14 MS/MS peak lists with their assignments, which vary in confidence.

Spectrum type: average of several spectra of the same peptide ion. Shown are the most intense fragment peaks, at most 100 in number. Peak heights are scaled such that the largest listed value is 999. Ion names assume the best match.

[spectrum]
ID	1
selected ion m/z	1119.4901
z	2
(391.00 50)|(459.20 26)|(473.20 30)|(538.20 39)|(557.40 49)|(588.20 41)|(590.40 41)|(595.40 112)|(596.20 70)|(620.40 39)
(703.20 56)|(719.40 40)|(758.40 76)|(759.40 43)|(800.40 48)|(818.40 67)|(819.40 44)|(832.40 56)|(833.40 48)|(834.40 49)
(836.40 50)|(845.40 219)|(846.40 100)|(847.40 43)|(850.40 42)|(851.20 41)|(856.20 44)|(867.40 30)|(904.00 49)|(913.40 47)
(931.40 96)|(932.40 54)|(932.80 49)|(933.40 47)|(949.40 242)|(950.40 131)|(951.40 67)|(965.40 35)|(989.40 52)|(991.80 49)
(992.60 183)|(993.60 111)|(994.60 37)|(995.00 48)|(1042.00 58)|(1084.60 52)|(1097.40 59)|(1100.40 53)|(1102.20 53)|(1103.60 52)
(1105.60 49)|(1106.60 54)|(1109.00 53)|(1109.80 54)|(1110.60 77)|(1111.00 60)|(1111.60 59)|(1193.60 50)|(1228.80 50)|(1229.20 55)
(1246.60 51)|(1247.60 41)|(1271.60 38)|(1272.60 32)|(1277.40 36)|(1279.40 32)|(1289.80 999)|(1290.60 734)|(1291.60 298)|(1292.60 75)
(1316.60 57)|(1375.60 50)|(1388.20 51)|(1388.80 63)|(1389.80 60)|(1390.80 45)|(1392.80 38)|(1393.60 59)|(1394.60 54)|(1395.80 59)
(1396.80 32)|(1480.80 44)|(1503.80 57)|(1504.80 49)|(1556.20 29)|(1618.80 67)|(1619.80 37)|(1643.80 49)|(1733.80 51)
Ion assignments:
mz,ion
538.20,y4
595.40,y5
620.40,b5
758.40,y6
759.40,y6 iso1
832.40,b7-H2O
845.40,y7
846.40,y7 iso1
850.40,b7
931.40,b8-H2O
932.40,b8-H2O iso1
949.40,b8
950.40,b8 iso1
992.60,y8
993.60,y8 iso1
1246.60,b11
1247.60,b11 iso1
1271.60,y11-H2O
1289.80,y11
1375.60,b12-H2O
1388.80,y12
1389.80,y12 iso1
1393.60,b12
1394.60,b12 iso1
1480.80,b13
1503.80,y13
1504.80,y13 iso1
1618.80,y14
1619.80,y14 iso1
1643.80,b14
1733.80,y15
Suggested sequence: MEIMDDDVPSLFSYGFTDR (confident, 99%)
Mods: none
Theoretical neutral mass: 2236.9657 Da
Residues the ladder does not order: M1-M4, P9-L11, F16-R19

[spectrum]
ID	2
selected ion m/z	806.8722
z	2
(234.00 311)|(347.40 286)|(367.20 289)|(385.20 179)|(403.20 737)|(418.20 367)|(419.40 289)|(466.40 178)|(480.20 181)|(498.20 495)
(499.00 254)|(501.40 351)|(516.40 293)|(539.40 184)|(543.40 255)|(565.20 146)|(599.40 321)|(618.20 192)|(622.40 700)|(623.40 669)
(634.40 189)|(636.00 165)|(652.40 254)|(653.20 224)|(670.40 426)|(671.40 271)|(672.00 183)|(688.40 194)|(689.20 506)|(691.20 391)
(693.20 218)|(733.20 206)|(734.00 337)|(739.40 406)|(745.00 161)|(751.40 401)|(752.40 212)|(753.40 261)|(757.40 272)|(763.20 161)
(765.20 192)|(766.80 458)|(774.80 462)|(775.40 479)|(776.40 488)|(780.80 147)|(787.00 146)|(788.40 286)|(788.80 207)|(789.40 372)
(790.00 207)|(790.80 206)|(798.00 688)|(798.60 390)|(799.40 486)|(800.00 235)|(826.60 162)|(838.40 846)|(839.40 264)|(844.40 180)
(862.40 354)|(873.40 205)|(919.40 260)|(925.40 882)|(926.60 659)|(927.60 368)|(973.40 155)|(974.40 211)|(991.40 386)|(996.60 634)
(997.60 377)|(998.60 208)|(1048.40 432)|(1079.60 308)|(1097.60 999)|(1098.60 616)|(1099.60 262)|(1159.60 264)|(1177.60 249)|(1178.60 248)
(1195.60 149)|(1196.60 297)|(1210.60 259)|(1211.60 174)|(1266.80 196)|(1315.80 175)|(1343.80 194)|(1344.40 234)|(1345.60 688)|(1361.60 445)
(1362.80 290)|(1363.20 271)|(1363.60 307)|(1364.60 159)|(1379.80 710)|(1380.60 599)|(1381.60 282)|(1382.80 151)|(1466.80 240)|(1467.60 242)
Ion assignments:
mz,ion
347.40,y3
385.20,b4-H2O
403.20,b4
418.20,y4
516.40,b5
599.40,b6-H2O
622.40,y6
670.40,b7-H2O or y13^2
688.40,b7
751.40,y7
752.40,y7 iso1
757.40,b8-H2O
775.40,b8
798.00,precursor-H2O^2
838.40,y8
839.40,y8 iso1
844.40,b9-H2O
862.40,b9
925.40,y9
926.60,y9 iso1
973.40,b10-H2O
991.40,b10
996.60,y10
997.60,y10 iso1
1048.40,b11
1097.60,y11
1098.60,y11 iso1
1177.60,b12-H2O
1195.60,b12
1210.60,y12
1211.60,y12 iso1
1361.60,b14-H2O
1466.80,b15
Suggested sequence: DGTEITASSEGM[Oxidation]AISK (confident, 99%)
Mods: oxidation on M12
Theoretical neutral mass: 1611.7298 Da
Residues the ladder does not order: D1-E4, I14-S15

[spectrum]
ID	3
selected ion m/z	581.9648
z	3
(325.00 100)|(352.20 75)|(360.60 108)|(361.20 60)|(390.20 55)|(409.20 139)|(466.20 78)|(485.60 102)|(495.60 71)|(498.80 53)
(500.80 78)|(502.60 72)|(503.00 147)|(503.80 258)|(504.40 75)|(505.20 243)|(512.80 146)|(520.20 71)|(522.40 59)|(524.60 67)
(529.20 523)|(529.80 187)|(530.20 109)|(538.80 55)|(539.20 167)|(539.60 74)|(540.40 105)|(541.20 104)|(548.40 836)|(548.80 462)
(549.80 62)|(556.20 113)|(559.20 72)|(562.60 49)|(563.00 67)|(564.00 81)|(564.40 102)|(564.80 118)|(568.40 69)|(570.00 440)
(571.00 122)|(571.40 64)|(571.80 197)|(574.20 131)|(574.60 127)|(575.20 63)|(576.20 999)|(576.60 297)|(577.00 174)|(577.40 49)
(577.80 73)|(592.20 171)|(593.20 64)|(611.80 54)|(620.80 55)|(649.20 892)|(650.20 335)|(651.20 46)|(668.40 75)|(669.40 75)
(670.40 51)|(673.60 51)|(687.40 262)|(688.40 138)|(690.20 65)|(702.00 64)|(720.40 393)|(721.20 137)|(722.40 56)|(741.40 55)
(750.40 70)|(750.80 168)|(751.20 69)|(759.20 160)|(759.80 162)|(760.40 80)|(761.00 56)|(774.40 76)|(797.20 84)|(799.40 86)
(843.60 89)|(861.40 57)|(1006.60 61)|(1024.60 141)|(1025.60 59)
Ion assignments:
mz,ion
360.60,y8^2
390.20,y4
409.20,b4-H2O
485.60,y10^2
503.80,b9-H2O^2
505.20,y5
512.80,b9^2
529.20,y11^2
548.40,b10^2
574.20,y6-H2O
576.20,precursor-H2O^3
592.20,y6
593.20,y6 iso1
649.20,y7
650.20,y7 iso1
687.40,b6
688.40,b6 iso1
720.40,y8
759.80,y15^2
774.40,b7
799.40,b16^2
861.40,b8
1024.60,b9
1025.60,b9 iso1
Suggested sequence: LLSLLFSSYAGSDGGEK (confident, 99%)
Mods: none
Theoretical neutral mass: 1742.8727 Da
Residues the ladder does not order: S3-F6, G14-E16

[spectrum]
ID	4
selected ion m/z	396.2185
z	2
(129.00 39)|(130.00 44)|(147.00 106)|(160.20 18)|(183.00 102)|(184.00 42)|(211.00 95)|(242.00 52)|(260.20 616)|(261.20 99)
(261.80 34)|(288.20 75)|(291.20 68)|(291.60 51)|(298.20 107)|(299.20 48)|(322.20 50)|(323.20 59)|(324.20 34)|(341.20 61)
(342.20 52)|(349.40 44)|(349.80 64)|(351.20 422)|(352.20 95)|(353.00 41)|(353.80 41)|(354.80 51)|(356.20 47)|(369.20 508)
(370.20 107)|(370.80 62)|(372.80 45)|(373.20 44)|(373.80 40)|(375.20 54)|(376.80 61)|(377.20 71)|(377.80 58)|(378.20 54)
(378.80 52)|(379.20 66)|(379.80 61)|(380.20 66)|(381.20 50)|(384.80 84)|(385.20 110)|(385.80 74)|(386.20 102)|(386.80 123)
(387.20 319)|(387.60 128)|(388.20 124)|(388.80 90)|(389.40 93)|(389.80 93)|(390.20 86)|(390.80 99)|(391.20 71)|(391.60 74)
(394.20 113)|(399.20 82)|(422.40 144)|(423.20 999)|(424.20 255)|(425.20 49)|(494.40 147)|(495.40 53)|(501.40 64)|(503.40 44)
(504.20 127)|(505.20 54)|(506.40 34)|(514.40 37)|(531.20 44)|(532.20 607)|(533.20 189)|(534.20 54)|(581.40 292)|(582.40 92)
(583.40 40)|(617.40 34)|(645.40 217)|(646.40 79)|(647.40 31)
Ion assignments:
mz,ion
147.00,y1
183.00,a2
211.00,b2
260.20,y2
298.20,b3
351.20,b4-H2O
352.20,b4-H2O iso1
369.20,b4
370.20,b4 iso1
387.20,precursor-H2O^2
423.20,y3
424.20,y3 iso1
494.40,y4
495.40,y4 iso1
532.20,b5
533.20,b5 iso1
581.40,y5
582.40,y5 iso1
645.40,b6
646.40,b6 iso1
Suggested sequence: E[Glu->pyro-Glu]VSAYIK (confident, 99%)
Mods: cyclisation to pyroglutamate on E1
Theoretical neutral mass: 790.4225 Da
Source protein: Elongation factor 1-alpha (eef1a, Q92005)
Residues the ladder does not order: E1-V2

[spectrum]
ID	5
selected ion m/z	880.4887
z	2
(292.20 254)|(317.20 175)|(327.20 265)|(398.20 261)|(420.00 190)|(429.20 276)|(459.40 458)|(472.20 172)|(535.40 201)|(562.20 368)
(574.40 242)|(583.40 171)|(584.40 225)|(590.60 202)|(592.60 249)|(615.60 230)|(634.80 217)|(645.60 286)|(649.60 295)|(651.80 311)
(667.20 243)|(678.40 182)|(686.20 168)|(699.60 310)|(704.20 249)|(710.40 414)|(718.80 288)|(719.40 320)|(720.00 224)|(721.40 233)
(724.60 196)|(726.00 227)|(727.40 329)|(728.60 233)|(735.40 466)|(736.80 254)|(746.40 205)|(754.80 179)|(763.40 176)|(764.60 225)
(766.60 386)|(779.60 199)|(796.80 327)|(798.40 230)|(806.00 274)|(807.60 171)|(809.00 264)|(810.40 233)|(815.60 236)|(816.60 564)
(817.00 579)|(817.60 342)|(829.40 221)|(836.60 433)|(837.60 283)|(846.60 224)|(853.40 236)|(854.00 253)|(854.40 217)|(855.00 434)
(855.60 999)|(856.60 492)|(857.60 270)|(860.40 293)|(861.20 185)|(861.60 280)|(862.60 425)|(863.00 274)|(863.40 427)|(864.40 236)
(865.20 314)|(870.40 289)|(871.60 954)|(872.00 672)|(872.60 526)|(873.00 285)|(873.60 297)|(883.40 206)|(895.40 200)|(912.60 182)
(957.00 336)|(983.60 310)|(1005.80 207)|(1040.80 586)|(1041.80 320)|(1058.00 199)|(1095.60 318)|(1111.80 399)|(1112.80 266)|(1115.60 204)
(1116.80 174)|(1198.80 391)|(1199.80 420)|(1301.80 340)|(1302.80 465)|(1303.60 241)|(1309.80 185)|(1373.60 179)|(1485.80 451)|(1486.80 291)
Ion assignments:
mz,ion
459.40,y4
562.20,b5
574.40,y5
645.60,y6
855.60,y8
856.60,y8 iso1
871.60,precursor-H2O^2
983.60,y9
1040.80,y10
1041.80,y10 iso1
1111.80,y11
1112.80,y11 iso1
1115.60,b11
1198.80,y12
1301.80,b13
1309.80,y13-NH3
1485.80,b15
1486.80,b15 iso1
Suggested sequence: AAYQQSAGKPLADALKK (confident, 99%)
Mods: none
Theoretical neutral mass: 1758.9628 Da
Residues the ladder does not order: A1-Q5, P10-L11, A14-L15

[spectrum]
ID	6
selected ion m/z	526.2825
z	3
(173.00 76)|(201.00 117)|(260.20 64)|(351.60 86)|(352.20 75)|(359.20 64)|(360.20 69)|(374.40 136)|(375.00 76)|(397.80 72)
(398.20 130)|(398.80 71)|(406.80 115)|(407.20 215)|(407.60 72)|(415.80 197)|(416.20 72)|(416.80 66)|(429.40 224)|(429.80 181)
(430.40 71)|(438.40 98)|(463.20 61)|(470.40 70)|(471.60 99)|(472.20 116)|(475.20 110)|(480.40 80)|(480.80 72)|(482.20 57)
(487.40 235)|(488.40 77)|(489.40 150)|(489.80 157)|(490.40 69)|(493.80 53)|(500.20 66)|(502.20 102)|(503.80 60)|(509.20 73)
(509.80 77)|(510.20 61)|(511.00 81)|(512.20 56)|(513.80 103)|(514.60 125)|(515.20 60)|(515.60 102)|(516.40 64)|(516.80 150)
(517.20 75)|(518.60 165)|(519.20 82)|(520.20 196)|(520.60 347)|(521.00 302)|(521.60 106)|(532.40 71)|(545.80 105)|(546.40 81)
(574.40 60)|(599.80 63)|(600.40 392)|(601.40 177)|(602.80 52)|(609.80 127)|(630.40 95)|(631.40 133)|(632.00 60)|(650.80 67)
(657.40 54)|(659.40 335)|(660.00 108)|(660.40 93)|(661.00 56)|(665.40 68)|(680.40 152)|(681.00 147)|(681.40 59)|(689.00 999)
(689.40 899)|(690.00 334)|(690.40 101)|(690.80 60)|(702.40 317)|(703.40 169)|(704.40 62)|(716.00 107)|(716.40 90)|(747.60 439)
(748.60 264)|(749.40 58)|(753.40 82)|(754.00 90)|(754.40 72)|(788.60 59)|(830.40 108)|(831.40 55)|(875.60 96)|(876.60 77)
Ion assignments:
mz,ion
260.20,y2
359.20,y3
374.40,y6^2
415.80,b7^2
438.40,y7^2
472.20,b4
487.40,y4
488.40,y4 iso1
489.40,b8^2
520.60,precursor-H2O^3
545.80,b9^2
600.40,y5
601.40,y5 iso1
609.80,b10^2
631.40,y10^2
659.40,b11^2
689.00,y11^2
702.40,b6
703.40,b6 iso1
716.00,b12^2
747.60,y6
748.60,y6 iso1
753.40,y12^2
830.40,b7
831.40,b7 iso1
875.60,y7
Suggested sequence: AEDRTEQFIQVIK (confident, 99%)
Mods: none
Theoretical neutral mass: 1575.8257 Da
Residues the ladder does not order: T5-E6

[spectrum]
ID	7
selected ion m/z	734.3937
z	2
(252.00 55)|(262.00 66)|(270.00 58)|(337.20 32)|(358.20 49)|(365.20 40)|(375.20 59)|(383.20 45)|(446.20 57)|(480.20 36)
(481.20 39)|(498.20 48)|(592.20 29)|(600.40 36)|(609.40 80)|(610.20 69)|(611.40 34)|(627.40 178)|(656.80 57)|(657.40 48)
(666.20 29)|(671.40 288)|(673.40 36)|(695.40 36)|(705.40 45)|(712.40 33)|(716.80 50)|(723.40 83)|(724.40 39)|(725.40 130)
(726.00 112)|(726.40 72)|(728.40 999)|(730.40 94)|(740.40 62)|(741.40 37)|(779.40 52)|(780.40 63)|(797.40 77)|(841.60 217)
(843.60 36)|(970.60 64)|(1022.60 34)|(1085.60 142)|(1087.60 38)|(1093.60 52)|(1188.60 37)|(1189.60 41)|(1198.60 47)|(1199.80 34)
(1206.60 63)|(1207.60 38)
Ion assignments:
mz,ion
358.20,y3-NH3
365.20,b3-H2O
375.20,y3
383.20,b3
446.20,y4
480.20,b4-H2O
481.20,b4-NH3
498.20,b4
609.40,b5-H2O
627.40,b5
671.40,y6
712.40,a6
723.40,b6-NH3
724.40,b6-NH3 iso1
725.40,precursor-H2O^2
728.40,y7
740.40,b6
741.40,b6 iso1
779.40,b7-H2O
780.40,b7-NH3
797.40,b7
841.60,y8
970.60,y9
1022.60,b9
1085.60,y10
1093.60,b10
1188.60,b11-H2O
1189.60,b11-NH3
1198.60,y11
1206.60,b11
1207.60,b11 iso1
Suggested sequence: [Acetyl]-LNIDEIGPQALSR (confident, 99%)
Mods: acetylation on the N-terminus
Theoretical neutral mass: 1466.7729 Da
Residues the ladder does not order: L1-N2, P8-Q9, S12-R13

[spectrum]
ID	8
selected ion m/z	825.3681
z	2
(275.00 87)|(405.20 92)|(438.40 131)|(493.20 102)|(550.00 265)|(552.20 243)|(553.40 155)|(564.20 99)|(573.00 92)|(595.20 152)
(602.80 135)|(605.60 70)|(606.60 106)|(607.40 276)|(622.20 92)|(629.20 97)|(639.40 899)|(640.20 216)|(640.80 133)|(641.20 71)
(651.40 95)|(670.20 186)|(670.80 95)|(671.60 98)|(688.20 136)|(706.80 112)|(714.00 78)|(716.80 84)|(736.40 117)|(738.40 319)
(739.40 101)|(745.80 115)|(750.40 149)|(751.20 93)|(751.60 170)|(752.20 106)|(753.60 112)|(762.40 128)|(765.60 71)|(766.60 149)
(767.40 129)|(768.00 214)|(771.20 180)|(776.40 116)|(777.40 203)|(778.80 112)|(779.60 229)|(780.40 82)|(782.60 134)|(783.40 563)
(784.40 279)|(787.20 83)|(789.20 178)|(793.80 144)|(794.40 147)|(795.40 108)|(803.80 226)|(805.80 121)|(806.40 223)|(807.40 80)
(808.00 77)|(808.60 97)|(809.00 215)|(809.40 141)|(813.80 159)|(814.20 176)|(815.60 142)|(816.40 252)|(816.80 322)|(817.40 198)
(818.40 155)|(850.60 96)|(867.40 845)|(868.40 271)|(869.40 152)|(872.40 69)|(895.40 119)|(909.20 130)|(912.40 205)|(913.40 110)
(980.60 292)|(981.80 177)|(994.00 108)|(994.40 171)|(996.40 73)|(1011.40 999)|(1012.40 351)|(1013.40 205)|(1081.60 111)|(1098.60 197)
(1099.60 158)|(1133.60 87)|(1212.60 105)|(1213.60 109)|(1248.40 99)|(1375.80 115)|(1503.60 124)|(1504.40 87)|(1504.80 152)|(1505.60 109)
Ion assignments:
mz,ion
275.00,y2
438.40,y3
552.20,y4
639.40,y5
670.20,b6
738.40,y6
739.40,y6 iso1
765.60,b7-H2O
783.40,b7
784.40,b7 iso1
816.80,precursor-H2O^2
867.40,y7
868.40,y7 iso1
895.40,b8-NH3
912.40,b8
913.40,b8 iso1
980.60,y8
994.40,b9-NH3
1011.40,b9
1012.40,b9 iso1
1081.60,b10-NH3
1098.60,b10
1099.60,b10 iso1
1212.60,b11
1375.80,b12
1503.60,b13
1504.40,b13 iso1
Suggested sequence: DPDDNLIEVSNYQQ (confident, 99%)
Mods: none
Theoretical neutral mass: 1648.7217 Da
Source protein: Glyoxalase domain-containing protein 5 (glod5, Q502D1)
Residues the ladder does not order: D1-L6

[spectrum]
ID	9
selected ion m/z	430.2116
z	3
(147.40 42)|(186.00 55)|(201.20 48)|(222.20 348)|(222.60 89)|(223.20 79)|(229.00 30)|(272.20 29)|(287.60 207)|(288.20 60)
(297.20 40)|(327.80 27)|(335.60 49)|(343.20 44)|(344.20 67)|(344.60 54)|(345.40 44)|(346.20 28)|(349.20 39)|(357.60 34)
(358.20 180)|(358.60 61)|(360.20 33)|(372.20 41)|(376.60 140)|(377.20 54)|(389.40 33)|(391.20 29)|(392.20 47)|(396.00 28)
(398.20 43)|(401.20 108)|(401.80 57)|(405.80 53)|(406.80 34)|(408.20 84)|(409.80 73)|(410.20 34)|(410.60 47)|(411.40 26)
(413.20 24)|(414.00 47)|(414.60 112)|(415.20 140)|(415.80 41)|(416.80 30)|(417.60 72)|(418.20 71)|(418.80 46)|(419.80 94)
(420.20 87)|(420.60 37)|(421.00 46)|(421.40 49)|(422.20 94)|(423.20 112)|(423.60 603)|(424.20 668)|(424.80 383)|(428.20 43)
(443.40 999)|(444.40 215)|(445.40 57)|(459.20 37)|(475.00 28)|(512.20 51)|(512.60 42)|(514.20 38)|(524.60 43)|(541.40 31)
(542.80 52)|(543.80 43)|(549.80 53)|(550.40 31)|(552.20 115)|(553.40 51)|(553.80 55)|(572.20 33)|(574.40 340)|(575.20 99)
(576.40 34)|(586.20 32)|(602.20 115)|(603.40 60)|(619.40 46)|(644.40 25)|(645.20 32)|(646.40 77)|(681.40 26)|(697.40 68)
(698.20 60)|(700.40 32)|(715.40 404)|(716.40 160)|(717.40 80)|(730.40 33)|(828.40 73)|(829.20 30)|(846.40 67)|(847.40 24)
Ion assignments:
mz,ion
222.20,y4^2
358.20,b7^2
372.20,b4
423.60,b8^2
443.40,y4
444.40,y4 iso1
552.20,y10^2
574.40,y5
602.20,b6
715.40,b7
716.40,b7 iso1
846.40,b8
847.40,b8 iso1
Suggested sequence: GQSVDDLMPAQK (confident, 99%)
Mods: none
Theoretical neutral mass: 1287.6129 Da
Residues the ladder does not order: G1-Q2, S3-V4, P9-K12

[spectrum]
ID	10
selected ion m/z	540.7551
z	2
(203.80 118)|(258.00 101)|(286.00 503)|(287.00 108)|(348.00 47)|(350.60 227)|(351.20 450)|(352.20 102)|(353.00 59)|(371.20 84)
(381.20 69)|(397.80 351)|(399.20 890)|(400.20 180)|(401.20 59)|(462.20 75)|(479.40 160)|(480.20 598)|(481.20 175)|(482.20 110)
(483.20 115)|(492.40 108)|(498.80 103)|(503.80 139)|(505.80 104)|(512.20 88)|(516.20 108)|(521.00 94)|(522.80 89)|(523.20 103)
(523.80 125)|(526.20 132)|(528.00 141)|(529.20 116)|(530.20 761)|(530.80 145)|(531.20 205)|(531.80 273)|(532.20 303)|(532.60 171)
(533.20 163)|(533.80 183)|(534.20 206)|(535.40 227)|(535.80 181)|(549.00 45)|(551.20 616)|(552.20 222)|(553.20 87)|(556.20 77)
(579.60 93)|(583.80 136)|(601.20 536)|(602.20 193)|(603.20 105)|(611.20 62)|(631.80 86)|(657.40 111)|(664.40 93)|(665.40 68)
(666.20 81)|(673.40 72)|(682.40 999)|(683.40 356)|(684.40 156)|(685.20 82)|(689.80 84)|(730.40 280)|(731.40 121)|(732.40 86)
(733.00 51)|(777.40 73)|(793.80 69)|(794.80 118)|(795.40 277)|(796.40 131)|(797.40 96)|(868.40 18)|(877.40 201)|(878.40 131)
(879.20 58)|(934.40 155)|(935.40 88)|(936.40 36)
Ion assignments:
mz,ion
286.00,b3
351.20,y3
352.20,y3 iso1
371.20,a4
381.20,b4-H2O
399.20,b4
400.20,b4 iso1
462.20,y4-H2O
480.20,y4
481.20,y4 iso1
512.20,b5-H2O
530.20,b5
532.20,precursor-H2O^2
534.20,y5-NH3
551.20,y5
552.20,y5 iso1
601.20,b6
602.20,b6 iso1
682.40,y6
683.40,y6 iso1
730.40,b7
731.40,b7 iso1
777.40,y7-H2O
795.40,y7
796.40,y7 iso1
877.40,b8
878.40,b8 iso1
934.40,b9
935.40,b9 iso1
Suggested sequence: [Acetyl]-GDALMAEFGK (confident, 99%)
Mods: acetylation on the N-terminus
Theoretical neutral mass: 1079.4957 Da
Residues the ladder does not order: G1-A3

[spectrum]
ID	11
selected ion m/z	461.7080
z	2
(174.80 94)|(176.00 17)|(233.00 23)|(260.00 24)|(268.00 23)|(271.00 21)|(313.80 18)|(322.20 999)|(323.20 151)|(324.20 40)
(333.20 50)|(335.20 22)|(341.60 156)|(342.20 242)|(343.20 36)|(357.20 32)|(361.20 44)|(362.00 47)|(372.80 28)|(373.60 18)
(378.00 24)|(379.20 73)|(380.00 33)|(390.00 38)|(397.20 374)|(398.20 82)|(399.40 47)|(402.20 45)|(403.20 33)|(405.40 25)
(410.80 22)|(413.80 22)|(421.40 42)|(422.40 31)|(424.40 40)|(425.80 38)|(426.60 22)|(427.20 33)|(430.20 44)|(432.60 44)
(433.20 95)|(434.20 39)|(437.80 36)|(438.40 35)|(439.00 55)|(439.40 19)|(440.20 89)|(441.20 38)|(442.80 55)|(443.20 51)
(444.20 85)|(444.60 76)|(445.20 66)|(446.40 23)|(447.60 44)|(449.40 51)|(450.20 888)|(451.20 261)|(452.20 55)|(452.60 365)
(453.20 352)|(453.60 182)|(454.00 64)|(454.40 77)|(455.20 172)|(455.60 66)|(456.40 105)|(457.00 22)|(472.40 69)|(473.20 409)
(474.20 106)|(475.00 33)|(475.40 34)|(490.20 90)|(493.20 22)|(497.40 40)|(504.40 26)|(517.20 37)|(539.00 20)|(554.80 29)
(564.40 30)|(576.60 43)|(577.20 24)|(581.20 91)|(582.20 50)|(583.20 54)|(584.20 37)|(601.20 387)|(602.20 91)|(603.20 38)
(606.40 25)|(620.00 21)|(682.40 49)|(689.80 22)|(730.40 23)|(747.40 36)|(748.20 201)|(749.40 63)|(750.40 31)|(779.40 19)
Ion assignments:
mz,ion
322.20,y2
341.60,y5^2
342.20,b3
433.20,y3-NH3
450.20,y3
451.20,y3 iso1
452.60,precursor-H2O^2
455.20,b4-H2O
473.20,b4
474.20,b4 iso1
581.20,y4
583.20,b5-H2O
601.20,b5
602.20,b5 iso1
682.40,y5
748.20,b6
Suggested sequence: Q[Gln->pyro-Glu]ETMQFR (fairly confident, 95%)
Mods: cyclisation to pyroglutamate on Q1
Theoretical neutral mass: 921.4015 Da
Residues the ladder does not order: Q1-E2

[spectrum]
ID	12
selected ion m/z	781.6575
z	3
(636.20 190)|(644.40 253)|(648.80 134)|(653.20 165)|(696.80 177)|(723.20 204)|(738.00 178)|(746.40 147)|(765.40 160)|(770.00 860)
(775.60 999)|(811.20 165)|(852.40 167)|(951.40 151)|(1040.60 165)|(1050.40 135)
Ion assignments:
mz,ion
644.40,b12-H2O^2
653.20,b12^2
696.80,b13^2
746.40,y14^2
775.60,precursor-H2O^3
811.20,b15^2
852.40,b7
951.40,y8
Suggested sequence: C[Carbamidomethyl]LSC[Carbamidomethyl]GC[Carbamidomethyl]NPVGSLSTQC[Carbamidomethyl]DNTGR (tentative, 60%)

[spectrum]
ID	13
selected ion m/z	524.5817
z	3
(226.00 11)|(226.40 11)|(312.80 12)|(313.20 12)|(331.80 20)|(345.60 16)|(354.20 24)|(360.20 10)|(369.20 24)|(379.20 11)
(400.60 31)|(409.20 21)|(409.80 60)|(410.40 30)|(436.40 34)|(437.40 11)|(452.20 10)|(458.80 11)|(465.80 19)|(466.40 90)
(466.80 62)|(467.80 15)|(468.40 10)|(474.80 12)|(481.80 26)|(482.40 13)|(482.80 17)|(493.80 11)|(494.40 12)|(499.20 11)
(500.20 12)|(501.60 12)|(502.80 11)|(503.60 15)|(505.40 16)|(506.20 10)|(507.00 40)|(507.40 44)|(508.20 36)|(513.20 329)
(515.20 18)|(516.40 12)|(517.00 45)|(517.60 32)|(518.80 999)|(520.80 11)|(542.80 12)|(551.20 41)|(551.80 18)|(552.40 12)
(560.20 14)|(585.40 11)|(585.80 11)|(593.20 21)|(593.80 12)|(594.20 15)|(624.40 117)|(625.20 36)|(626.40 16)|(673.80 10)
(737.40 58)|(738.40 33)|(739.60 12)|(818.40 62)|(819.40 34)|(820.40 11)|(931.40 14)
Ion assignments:
mz,ion
354.20,b6^2
409.20,b7-H2O^2
436.40,y4
437.40,y4 iso1
481.80,y9^2
518.80,precursor-H2O^3
593.20,b5-NH3
624.40,y6
737.40,y7
738.40,y7 iso1
818.40,b7-NH3
819.40,b7-NH3 iso1
Suggested sequence: QPC[Carbamidomethyl]HSPQLTSGTMK (confident, 99%)
Mods: carbamidomethylation on C3
Theoretical neutral mass: 1570.7232 Da
Source protein: Ependymin (epd, P17561)
Residues the ladder does not order: Q1-S5, T9-S10, G11-K14

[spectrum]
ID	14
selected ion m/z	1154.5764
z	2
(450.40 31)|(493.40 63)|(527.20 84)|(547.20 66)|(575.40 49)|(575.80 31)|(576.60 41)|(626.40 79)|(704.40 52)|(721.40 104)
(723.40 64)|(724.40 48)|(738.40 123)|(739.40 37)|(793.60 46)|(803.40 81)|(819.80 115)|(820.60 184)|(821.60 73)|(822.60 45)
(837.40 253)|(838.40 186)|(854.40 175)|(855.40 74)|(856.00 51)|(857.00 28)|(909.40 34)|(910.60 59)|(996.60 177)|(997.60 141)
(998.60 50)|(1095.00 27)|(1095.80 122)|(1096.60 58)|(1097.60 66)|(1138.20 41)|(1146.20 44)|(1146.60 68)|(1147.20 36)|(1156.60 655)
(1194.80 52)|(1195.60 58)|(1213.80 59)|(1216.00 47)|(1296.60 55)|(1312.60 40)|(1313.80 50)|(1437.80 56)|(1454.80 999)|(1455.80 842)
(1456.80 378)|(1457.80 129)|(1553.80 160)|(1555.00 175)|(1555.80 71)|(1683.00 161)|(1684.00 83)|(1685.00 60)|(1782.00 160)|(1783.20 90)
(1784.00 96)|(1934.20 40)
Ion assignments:
mz,ion
527.20,b5
626.40,b6
723.40,y6
738.40,b7-NH3
739.40,b7-NH3 iso1
837.40,b8-NH3
854.40,b8
855.40,b8 iso1
909.40,y8
996.60,y9
997.60,y9 iso1
1095.80,y10
1194.80,y11
1195.60,b11-H2O
1213.80,b11
1312.60,b12
1437.80,y13-NH3
1454.80,y13
1455.80,y13 iso1
1553.80,y14
1555.00,y14 iso1
1683.00,y15
1684.00,y15 iso1
1782.00,y16
1783.20,y16 iso1
Suggested sequence: NANNIVEVPYVVSGEFSINDK (confident, 99%)
Mods: none
Theoretical neutral mass: 2307.1383 Da
Source protein: Hatching enzyme 1.2 (he1.2, Q1LW01)
Residues the ladder does not order: N1-I5, P9-Y10, G14-E15, F16-K21

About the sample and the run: The sample analysed here came from Danio rerio. Precursor fragmentation: CID. Expect fragment mass errors of up to 0.5 m/z.